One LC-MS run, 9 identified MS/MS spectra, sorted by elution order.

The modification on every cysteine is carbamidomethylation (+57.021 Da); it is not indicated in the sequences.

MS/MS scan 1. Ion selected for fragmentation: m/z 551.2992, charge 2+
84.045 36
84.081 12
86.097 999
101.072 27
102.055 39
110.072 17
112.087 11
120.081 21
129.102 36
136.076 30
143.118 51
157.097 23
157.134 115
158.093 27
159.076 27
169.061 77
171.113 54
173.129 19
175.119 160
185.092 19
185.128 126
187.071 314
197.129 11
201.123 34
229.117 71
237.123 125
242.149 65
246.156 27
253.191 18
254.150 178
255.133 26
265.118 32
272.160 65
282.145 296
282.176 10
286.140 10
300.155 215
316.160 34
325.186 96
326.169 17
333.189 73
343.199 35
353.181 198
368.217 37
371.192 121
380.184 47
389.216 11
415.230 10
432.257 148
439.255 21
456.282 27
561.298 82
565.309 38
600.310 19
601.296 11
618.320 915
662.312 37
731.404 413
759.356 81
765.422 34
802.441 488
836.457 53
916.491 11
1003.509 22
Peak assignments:
* 175.119 = y_1
* 246.156 = y_2
* 333.189 = y_3
* 432.257 = y_4
* 561.298 = y_5
* 618.320 = y_6
* 731.404 = y_7
* 802.441 = y_8
* 187.071 = b_2
* 300.155 = b_3
* 371.192 = b_4
* 158.093 = y_1-NH3
* 316.160 = y_3-NH3
* 415.230 = y_4-NH3
* 600.310 = y_6-H2O
* 601.296 = y_6-NH3
* 169.061 = b_2-H2O
* 282.145 = b_3-H2O
* 353.181 = b_4-H2O
* 102.055 = a_1
* 159.076 = a_2
* 272.160 = a_3
* 343.199 = a_4
* 143.118 = internal GI-CO
* 157.134 = internal IA-CO
* 171.113 = internal GI
* 185.128 = internal IA
* 201.123 = internal EV-CO
* 229.117 = internal EV
* 242.149 = internal GIA
* 286.140 = internal GEV
* 84.045 = imm. E-H2O
* 86.097 = imm. L/I
* 112.087 = imm. R-NH3
First choice: EGIALGEVSAR
Est. probability: 0.99
Other possibilities: nothing close

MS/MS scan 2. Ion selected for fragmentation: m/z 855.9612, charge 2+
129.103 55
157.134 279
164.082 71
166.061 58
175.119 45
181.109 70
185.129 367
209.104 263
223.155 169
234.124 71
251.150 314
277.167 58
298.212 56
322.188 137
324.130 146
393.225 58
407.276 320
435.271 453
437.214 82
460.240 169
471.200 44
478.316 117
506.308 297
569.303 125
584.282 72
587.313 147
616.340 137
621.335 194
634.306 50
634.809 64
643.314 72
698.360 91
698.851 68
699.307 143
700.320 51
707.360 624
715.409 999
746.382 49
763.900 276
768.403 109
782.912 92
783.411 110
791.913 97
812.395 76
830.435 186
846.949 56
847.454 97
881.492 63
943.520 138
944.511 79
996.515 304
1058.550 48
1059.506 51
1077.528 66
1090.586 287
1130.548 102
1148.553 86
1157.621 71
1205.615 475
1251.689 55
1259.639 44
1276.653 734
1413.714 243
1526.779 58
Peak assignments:
* 460.240 = y_4
* 616.340 = y_5
* 715.409 = y_6
* 830.435 = y_7
* 943.520 = y_8
* 1090.586 = y_9
* 1205.615 = y_10
* 1276.653 = y_11
* 1413.714 = y_12
* 707.360 = y_12++
* 763.900 = y_13++
* 185.129 = b_2
* 298.212 = b_3
* 435.271 = b_4
* 506.308 = b_5
* 621.335 = b_6
* 768.403 = b_7
* 881.492 = b_8
* 996.515 = b_9
* 1251.689 = b_11
* 782.912 = b_14++
* 129.103 = y_1-H2O
* 698.360 = y_12-H2O++
* 698.851 = y_12-NH3++
* 157.134 = a_2
* 407.276 = a_4
* 478.316 = a_5
* 846.949 = precursor-H2O++
* 847.454 = precursor-NH3++
* 181.109 = internal HA-CO
* 209.104 = internal HA
* 223.155 = internal LH-CO
* 251.150 = internal LH
* 322.188 = internal LHA
* 324.130 = internal HAD
* 437.214 = internal LHAD
* 471.200 = internal HADF
* 783.411 = b_14++ iso1
First choice: AILHADFLDVRPTDK
Est. probability: 0.99
Other possibilities: nothing close

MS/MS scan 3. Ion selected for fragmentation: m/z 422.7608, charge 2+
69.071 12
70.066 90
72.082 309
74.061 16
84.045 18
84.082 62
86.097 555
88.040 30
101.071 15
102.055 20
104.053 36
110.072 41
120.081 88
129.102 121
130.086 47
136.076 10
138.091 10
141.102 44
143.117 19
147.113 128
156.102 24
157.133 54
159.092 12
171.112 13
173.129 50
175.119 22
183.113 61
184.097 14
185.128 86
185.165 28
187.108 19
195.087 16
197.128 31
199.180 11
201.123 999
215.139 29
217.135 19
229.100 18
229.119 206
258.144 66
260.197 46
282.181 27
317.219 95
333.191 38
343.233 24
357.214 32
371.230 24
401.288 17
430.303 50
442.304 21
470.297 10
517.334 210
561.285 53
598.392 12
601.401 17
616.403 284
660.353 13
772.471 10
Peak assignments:
* 147.113 = y_1
* 260.197 = y_2
* 317.219 = y_3
* 430.303 = y_4
* 517.334 = y_5
* 616.403 = y_6
* 229.119 = b_2
* 129.102 = y_1-H2O
* 130.086 = y_1-NH3
* 598.392 = y_6-H2O
* 88.040 = a_1
* 201.123 = a_2
* 143.117 = internal LG-CO
* 171.112 = internal LG
* 187.108 = internal VS
* 258.144 = internal SLG
* 357.214 = internal VSLG
* 371.230 = internal SLGL
* 72.082 = imm. V
* 84.082 = imm. K-NH3
* 86.097 = imm. L/I
First choice: DLVSLGLK
Est. probability: 0.99
Other possibilities: nothing close

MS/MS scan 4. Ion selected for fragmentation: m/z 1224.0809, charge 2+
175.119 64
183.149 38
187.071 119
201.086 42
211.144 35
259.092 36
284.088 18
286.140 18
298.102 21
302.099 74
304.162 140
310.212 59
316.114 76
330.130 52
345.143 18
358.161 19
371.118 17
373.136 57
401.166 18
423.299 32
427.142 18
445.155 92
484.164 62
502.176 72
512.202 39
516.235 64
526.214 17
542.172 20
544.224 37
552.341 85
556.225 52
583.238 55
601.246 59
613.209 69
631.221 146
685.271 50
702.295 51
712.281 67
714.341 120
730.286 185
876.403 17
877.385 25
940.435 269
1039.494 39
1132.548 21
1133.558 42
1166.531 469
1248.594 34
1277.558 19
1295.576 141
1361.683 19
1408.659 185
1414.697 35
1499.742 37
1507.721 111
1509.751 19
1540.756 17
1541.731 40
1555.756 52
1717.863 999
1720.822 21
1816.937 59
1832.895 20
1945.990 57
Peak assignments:
* 175.119 = y_1
* 304.162 = y_2
* 714.341 = y_6
* 1166.531 = y_10
* 1295.576 = y_11
* 1408.659 = y_12
* 1717.863 = y_15
* 1816.937 = y_16
* 1945.990 = y_17
* 187.071 = b_2
* 302.099 = b_3
* 373.136 = b_4
* 502.176 = b_5
* 631.221 = b_6
* 730.286 = b_7
* 1039.494 = b_10
* 1507.721 = b_14
* 1277.558 = y_11-H2O
* 284.088 = b_3-H2O
* 484.164 = b_5-H2O
* 613.209 = b_6-H2O
* 712.281 = b_7-H2O
* 345.143 = a_4
* 702.295 = a_7
* 183.149 = internal PI-CO
* 201.086 = internal AE
* 211.144 = internal PI
* 259.092 = internal EE
* 298.102 = internal EDA-H2O
* 310.212 = internal VPI
* 316.114 = internal EDA
* 330.130 = internal AEE
* 358.161 = internal EEV
* 423.299 = internal PIVL
* 445.155 = internal EDAE
* 552.341 = internal PIVLE
First choice: GEDAEEVPIVLEPEPEPTPDER
Est. probability: 0.99
Other possibilities: nothing close

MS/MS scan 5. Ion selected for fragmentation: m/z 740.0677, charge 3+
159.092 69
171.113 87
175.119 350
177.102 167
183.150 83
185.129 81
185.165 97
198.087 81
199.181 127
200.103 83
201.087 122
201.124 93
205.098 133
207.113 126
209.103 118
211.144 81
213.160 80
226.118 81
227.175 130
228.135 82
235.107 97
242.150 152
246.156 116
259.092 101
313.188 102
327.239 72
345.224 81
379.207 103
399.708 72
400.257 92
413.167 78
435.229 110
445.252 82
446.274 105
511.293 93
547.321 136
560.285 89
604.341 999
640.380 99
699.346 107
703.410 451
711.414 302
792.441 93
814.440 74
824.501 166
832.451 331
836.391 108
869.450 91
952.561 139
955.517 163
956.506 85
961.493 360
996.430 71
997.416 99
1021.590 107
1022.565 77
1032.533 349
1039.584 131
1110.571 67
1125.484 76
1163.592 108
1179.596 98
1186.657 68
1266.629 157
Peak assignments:
* 175.119 = y_1
* 246.156 = y_2
* 345.224 = y_3
* 446.274 = y_4
* 547.321 = y_5
* 604.341 = y_6
* 703.410 = y_7
* 832.451 = y_8
* 961.493 = y_9
* 1032.533 = y_10
* 1179.596 = y_11
* 1266.629 = y_12
* 327.239 = b_3
* 640.380 = b_8
* 711.414 = b_9
* 824.501 = b_10
* 952.561 = b_11
* 1039.584 = b_12
* 1186.657 = b_13
* 814.440 = y_8-H2O
* 211.144 = b_2-NH3
* 1021.590 = b_12-H2O
* 1022.565 = b_12-NH3
* 511.293 = b_12-H2O++
* 171.113 = internal VA
* 185.129 = internal AL
* 200.103 = internal GAA
* 201.087 = internal AE
* 201.124 = internal TV
* 207.113 = internal SF-CO
* 228.135 = internal VAG
* 235.107 = internal SF
* 242.150 = internal LQ
* 259.092 = internal EE
* 313.188 = internal ALQ
First choice: KVVAGGGAALQSFAEEVGTTVAR
Est. probability: 0.99
Other possibilities: nothing close

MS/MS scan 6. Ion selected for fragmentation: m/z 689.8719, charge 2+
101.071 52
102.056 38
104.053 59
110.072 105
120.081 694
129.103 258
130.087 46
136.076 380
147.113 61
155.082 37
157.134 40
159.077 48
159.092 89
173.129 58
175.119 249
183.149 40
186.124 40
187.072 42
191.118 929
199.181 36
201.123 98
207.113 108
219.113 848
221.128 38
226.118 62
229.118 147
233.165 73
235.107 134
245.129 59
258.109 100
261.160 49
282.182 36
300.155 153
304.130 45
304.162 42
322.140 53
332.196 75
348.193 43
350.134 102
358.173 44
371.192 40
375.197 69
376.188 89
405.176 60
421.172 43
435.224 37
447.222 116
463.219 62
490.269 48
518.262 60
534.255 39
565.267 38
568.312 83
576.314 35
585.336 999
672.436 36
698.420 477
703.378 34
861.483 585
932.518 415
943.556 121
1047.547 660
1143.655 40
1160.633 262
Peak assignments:
* 175.119 = y_1
* 304.162 = y_2
* 375.197 = y_3
* 585.336 = y_5
* 698.420 = y_6
* 861.483 = y_7
* 932.518 = y_8
* 1047.547 = y_9
* 1160.633 = y_10
* 219.113 = b_2
* 332.196 = b_3
* 447.222 = b_4
* 518.262 = b_5
* 358.173 = y_3-NH3
* 568.312 = y_5-NH3
* 191.118 = a_2
* 490.269 = a_5
* 159.077 = internal DA-CO
* 187.072 = internal DA
* 201.123 = internal LD-CO
* 207.113 = internal AY-CO
* 229.118 = internal LD
* 233.165 = internal FL-CO
* 235.107 = internal AY
* 261.160 = internal FL
* 282.182 = internal PIA
* 300.155 = internal LDA
* 348.193 = internal AYL
* 350.134 = internal DAY
* 376.188 = internal FLD
* 463.219 = internal LDAY
* 102.056 = imm. E
* 120.081 = imm. F
* 136.076 = imm. Y
First choice: AFLDAYLPIAER
Est. probability: 0.99
Other possibilities: nothing close

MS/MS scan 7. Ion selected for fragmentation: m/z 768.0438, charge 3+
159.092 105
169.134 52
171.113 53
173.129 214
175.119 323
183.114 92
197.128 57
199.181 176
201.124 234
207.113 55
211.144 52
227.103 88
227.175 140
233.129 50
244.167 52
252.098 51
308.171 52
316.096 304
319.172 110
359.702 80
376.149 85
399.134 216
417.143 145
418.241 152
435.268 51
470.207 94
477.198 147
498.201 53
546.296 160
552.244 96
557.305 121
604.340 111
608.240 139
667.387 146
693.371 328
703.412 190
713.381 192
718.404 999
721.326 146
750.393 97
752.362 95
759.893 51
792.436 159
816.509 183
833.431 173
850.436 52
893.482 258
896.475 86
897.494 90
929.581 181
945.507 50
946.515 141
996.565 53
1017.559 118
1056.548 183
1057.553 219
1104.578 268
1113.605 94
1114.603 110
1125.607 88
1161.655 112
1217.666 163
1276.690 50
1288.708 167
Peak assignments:
* 175.119 = y_1
* 435.268 = y_3
* 718.404 = y_5
* 359.702 = y_5++
* 833.431 = y_6
* 946.515 = y_7
* 1017.559 = y_8
* 1104.578 = y_9
* 1217.666 = y_10
* 1288.708 = y_11
* 713.381 = y_12++
* 418.241 = y_3-NH3
* 316.096 = b_3-H2O
* 417.143 = b_4-H2O
* 308.171 = internal VHA
* 477.198 = internal M(ox)TVE
* 159.092 = imm. W
First choice: EGM(ox)TVEDVHALSAIDPWFLR
Est. probability: 0.99
Other possibilities: nothing close

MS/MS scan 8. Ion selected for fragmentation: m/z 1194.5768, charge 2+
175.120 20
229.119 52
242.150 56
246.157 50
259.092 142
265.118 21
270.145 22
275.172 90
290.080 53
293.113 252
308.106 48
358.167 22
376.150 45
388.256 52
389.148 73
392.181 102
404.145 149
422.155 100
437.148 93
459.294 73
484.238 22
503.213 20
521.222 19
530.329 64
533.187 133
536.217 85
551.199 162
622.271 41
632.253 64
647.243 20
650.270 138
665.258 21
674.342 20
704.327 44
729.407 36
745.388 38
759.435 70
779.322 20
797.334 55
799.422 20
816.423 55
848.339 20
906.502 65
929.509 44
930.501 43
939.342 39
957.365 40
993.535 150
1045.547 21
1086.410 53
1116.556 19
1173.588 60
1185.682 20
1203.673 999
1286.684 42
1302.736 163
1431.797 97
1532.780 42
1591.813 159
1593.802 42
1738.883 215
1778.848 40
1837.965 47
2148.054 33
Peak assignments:
* 275.172 = y_3
* 388.256 = y_4
* 459.294 = y_5
* 530.329 = y_6
* 759.435 = y_8
* 906.502 = y_9
* 993.535 = y_10
* 1203.673 = y_12
* 1302.736 = y_13
* 1431.797 = y_14
* 1591.813 = y_15
* 1738.883 = y_16
* 1837.965 = y_17
* 259.092 = b_2
* 422.155 = b_3
* 551.199 = b_4
* 650.270 = b_5
* 797.334 = b_6
* 957.365 = b_7
* 1086.410 = b_8
* 404.145 = b_3-H2O
* 533.187 = b_4-H2O
* 632.253 = b_5-H2O
* 779.322 = b_6-H2O
* 939.342 = b_7-H2O
* 622.271 = a_5
* 229.119 = internal EV
* 242.150 = internal ALG
* 265.118 = internal EY-CO
* 290.080 = internal CE
* 293.113 = internal EY
* 308.106 = internal FC
* 389.148 = internal CEV
* 392.181 = internal YEV
* 437.148 = internal FCE
* 521.222 = internal EYEV
* 536.217 = internal EVFC
First choice: EEYEVFCEVPISFTQAALGAK
Est. probability: 0.99
Other possibilities: nothing close

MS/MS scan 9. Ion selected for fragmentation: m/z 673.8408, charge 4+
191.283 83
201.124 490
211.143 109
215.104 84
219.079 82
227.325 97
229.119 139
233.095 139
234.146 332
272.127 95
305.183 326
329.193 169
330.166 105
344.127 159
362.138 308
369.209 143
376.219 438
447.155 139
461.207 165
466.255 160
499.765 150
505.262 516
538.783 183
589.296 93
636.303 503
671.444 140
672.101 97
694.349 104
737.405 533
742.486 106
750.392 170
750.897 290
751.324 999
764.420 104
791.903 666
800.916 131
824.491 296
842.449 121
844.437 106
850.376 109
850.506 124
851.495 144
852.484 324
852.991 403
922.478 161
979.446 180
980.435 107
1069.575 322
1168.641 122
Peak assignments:
* 234.146 = y_2
* 305.183 = y_3
* 376.219 = y_4
* 505.262 = y_5
* 636.303 = y_6
* 751.324 = y_7
* 979.446 = y_9
* 233.095 = b_2
* 362.138 = b_3
* 461.207 = b_4
* 589.296 = b_5
* 842.449 = b_8
* 538.783 = b_10++
* 750.392 = b_13++
* 800.916 = b_14++
* 344.127 = b_3-H2O
* 922.478 = b_9-NH3
* 791.903 = b_14-H2O++
* 201.124 = internal EV-CO
* 215.104 = internal VD
* 229.119 = internal EV
* 330.166 = internal TEV
* 447.155 = internal DMEA
* 750.897 = b_13++ iso1
First choice: MTEVKPGVPHFYLTIEVDMEAASK
Est. probability: 0.99
Other possibilities: nothing close
Likely also present: SDARLNLIDAVLSALHGPR, charge 3, m/z 673.38; its peaks: y_3 329.193, y_4 466.255, y_7 737.405, b_11 1168.641

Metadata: Species of origin: Myxococcus xanthus DK 1622. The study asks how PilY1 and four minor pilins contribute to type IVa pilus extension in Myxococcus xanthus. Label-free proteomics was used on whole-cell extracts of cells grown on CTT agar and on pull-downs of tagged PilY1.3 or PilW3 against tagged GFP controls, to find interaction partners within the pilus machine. Sample conditions: strain: DK1622 derivative. enzyme=trypsin. The peptides were measured on Q Exactive.